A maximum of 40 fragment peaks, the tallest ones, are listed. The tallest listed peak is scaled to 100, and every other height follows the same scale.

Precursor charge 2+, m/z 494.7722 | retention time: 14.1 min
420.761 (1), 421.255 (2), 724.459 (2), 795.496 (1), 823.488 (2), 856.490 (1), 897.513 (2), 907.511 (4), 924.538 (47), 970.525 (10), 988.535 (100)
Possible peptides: {"RVGPVRSAM(ox)": 0.60}
Precursor neutral mass: 987.530 Da
Marked peaks: 795.496 is a8, 823.488 is b8, 988.535 is parent

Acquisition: Taxonomy: Homo sapiens. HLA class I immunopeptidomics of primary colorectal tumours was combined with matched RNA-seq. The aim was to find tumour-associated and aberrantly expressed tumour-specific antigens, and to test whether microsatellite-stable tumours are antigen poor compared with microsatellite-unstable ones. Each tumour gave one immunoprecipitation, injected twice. Sample details: material: primary tumor tissue (colon); clinical group: colorectal adenocarcinoma; extract: HLA class I peptides (W6/32 immunoprecipitation). Protease: none. Mass spectrometer: Orbitrap Ascend.